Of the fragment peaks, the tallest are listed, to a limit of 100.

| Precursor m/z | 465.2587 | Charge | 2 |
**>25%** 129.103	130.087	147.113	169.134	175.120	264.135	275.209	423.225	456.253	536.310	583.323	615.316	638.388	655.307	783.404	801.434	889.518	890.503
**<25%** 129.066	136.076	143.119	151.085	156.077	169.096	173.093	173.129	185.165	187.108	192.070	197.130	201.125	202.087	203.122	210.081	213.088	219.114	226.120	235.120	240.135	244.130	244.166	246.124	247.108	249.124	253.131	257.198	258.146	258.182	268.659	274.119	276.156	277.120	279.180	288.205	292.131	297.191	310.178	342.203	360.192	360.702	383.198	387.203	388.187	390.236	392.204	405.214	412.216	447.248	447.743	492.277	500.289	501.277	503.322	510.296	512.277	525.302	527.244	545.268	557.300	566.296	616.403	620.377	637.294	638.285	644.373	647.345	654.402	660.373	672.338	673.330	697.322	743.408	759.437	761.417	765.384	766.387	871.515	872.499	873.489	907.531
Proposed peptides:
1) QYLLDKK plus a sodium ion in place of a proton (+21.982 Da), site not determined 0.90
From protein: Gamma-crystallin S (CRYGS, P22914)
Residues: 149-155
Organism: Homo sapiens
Measured neutral mass: 928.503 Da
Annotation: y1-H2O 129.103 | y1-NH3 130.087 | immonium Y 136.076 | y1 147.113 | y2-H2O 257.198 | y2-NH3 258.182 | a2 264.135 | b2-H2O 274.119 | y2 275.209 | b2 292.131 | b6-H2O²⁺ 383.198 | b3-H2O 387.203 | b3-NH3 388.187 | b6²⁺ 392.204 | b3 405.214 | y3 412.216 | precursor-H2O²⁺ 456.253 | LLD[+21.9819]K internal 492.277 | b4-H2O 500.289 | b4-NH3 501.277 | y4 525.302 | y5-H2O 620.377 | b5-H2O 637.294 | b5-NH3 638.285 | y5 638.388 | b5 655.307 | b6-H2O 765.384 | b6-NH3 766.387 | b6 783.404

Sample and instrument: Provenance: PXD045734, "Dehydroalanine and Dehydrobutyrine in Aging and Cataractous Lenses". In terms of species, the sample is from Homo sapiens. The study quantifies dehydroalanine and dehydrobutyrine modifications on human lens proteins as a function of donor age and age-related nuclear cataract. Lenses from donors of different age groups, with or without cataract, were dissected into regions and fractionated by solubility before label-free proteomics. Peptides were generated by digestion with trypsin. Measured on Q Exactive (HCD).